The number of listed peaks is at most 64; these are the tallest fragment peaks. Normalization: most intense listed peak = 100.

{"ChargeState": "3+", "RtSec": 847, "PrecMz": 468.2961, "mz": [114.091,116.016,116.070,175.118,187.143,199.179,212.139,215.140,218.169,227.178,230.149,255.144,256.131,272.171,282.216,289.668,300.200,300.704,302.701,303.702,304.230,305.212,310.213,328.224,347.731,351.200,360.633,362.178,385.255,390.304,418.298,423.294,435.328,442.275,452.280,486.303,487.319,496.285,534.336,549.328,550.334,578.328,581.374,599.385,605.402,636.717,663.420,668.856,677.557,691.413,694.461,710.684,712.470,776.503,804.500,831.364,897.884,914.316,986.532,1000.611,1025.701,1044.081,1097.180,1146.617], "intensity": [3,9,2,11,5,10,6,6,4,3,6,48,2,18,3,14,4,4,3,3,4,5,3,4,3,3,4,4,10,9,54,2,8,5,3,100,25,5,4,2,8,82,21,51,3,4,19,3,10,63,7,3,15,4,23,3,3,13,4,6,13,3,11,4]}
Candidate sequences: {"(tmtpro)-LC(cam)LLLTLPR": "firm"}
Chemical formula: C58[13C]7H116N14[15N]2O15S
Theoretical neutral mass: 1401.8702 Da
Error: -2.7 ppm
Bonds covered: 8 of 8
Source protein: WD repeat-containing protein 47 (WDR47, O94967)
Protein's organism: Homo sapiens
Observed mass: 1401.866 Da
Annotation: 486.303 y4, 578.328 b2, 691.413 b3, 418.298 b1, 599.385 y5, 255.144 y2-NH3, 804.500 b4, 581.374 y5-H2O, 663.420 a3, 272.171 y2, 712.470 y6, 175.118 y1, 385.255 y3, 390.304 a1, 550.334 a2, 694.461 y6-H2O, 215.140 internal LT, 1000.611 b6-H2O, 305.212 cleaved tag, 187.143 internal LT-CO, 328.224 internal LLT, 300.200 y5^2+, 776.503 a4, 347.731 y6-H2O^2+, 310.213 internal LLT-H2O

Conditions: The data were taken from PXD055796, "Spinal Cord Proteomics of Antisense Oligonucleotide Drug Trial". Biological source: Homo sapiens. Recorded for this sample: run type: fraction series; material: spinal cord tissue; extract: high-pH reversed-phase peptide fraction; fraction: 56. Proteolytic enzyme: trypsin. Fragmentation: HCD; instrument: Orbitrap Astral.